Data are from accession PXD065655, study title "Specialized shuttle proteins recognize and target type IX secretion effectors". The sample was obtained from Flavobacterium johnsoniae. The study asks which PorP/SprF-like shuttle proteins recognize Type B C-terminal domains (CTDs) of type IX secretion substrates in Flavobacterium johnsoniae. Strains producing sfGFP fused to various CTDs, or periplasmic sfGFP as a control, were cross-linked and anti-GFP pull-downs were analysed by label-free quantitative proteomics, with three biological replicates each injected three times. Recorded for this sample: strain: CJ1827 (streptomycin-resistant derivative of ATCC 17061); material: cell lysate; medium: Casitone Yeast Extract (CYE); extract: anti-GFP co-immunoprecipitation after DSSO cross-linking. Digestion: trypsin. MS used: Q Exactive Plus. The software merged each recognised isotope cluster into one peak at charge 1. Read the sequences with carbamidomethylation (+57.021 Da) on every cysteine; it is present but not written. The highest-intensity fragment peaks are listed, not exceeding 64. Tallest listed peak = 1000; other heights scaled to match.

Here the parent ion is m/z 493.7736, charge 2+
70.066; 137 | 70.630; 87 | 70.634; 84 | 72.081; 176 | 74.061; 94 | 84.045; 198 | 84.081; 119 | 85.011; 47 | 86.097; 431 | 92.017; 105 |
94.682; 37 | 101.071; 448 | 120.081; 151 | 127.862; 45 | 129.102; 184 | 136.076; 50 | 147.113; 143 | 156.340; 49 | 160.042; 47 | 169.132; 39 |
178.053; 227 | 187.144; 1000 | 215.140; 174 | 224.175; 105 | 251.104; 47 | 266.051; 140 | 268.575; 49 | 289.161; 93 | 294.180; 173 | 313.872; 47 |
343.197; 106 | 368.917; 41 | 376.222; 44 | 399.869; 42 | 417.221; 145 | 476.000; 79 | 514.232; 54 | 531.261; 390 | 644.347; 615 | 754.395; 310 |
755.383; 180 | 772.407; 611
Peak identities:
289.161	y3
417.221	y5
531.261	y6
644.347	y7
772.407	y8
215.140	b2
343.197	b3
514.232	y6-NH3
755.383	y8-NH3
74.061	a1
187.144	a2
84.045	imm Q-NH3
86.097	imm L/I
101.071	imm Q
Shortlist:
- TLQLNGAGGR (prob. 0.99)
Mods: none | Elemental formula: C40H71N15O14 | Intensity explained: 62%